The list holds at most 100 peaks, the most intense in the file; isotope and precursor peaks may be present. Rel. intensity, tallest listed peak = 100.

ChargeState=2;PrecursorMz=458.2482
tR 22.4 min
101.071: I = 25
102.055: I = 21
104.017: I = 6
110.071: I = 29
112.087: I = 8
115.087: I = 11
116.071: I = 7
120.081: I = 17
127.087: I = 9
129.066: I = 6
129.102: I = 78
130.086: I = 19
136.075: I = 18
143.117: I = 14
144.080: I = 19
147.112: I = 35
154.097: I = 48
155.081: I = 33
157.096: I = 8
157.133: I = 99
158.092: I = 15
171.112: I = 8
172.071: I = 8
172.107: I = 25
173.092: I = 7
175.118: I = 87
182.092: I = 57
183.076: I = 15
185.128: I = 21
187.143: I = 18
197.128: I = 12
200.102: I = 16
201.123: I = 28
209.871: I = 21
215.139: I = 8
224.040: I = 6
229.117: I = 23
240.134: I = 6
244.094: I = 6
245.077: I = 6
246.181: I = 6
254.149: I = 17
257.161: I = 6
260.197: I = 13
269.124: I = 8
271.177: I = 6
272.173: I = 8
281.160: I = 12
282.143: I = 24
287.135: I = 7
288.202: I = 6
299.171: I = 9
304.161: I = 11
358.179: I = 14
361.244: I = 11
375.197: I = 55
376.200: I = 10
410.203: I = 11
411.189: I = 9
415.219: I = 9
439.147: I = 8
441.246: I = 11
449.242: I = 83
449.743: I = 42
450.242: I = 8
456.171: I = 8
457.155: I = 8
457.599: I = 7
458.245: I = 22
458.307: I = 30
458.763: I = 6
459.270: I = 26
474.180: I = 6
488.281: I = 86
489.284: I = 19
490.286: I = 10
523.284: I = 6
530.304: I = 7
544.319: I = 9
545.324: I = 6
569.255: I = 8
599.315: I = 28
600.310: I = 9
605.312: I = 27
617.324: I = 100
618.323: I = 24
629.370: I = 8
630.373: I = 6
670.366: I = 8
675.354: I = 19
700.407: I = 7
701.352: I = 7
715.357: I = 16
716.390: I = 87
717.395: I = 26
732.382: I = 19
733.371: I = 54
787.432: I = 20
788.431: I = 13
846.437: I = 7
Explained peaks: 175.118 = y(1) +R, 304.161 = y(2) +E, 375.197 = y(3) +A, 488.281 = y(4) +L, 617.324 = y(5) +E, 716.390 = y(6) +V, 787.432 = y(7) +A, 200.102 = b(2) +QA, 299.171 = b(3) +V, 158.092 = y(1)-NH3, 287.135 = y(2)-NH3, 599.315 = y(5)-H2O, 182.092 = b(2)-H2O, 183.076 = b(2)-NH3, 281.160 = b(3)-H2O, 282.143 = b(3)-NH3, 410.203 = b(4)-H2O, 411.189 = b(4)-NH3, 523.284 = b(5)-H2O, 101.071 = a(1), 172.107 = a(2), 271.177 = a(3), 449.242 = precursor-H2O++, 458.245 = precursor++, 143.117 = int. AV-CO, 157.133 = int. LA-CO, 171.112 = int. AV, 185.128 = int. LA, 201.123 = int. VE-CO, 229.117 = int. VE, 102.055 = imm. E, 112.087 = imm. R-NH3, 376.200 = y(3) iso1, 449.743 = precursor-H2O++ iso1, 450.242 = precursor-H2O++ iso2, 489.284 = y(4) iso1, 490.286 = y(4) iso2, 618.323 = y(5) iso1, 717.395 = y(6) iso1, 788.431 = y(7) iso1
Plausible peptides:
* QAVELAER (prob. 0.99)
Elemental formula: C38H66N12O14 | Calculated mass: 914.4821 Da | Precursor mass error: -0.3 ppm | Intensity explained: 58% | Bond coverage: 7 of 7

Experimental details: Protein digestion was performed with trypsin. Data were collected on Q Exactive HF.